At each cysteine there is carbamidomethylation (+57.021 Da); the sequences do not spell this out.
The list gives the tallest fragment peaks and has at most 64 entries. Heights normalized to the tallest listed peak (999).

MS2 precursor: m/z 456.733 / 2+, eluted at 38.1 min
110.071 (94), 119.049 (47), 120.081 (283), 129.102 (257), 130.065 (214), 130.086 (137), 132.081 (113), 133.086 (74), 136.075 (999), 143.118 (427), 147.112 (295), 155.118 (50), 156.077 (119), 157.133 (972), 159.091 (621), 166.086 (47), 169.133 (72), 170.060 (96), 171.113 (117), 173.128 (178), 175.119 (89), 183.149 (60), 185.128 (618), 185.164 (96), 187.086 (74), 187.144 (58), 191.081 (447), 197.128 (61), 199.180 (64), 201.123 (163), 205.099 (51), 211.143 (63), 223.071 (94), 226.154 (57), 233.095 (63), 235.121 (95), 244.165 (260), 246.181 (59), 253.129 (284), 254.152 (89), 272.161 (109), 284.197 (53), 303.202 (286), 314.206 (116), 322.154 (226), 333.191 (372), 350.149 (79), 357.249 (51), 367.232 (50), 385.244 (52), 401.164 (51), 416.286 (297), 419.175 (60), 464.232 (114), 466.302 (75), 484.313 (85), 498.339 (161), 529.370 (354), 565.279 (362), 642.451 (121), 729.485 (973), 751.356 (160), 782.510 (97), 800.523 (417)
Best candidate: not identified
Measured neutral mass: 911.451 Da

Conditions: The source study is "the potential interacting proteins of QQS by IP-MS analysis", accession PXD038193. Sample source (organism): Arabidopsis thaliana. Sample conditions: material: anthers; time: flower stage 12-15; genotype: QQS overexpression (35S:QQS-GFP); extract: anti-GFP immunoprecipitation. The digest was prepared with trypsin. Instrument and fragmentation method: LTQ, HCD.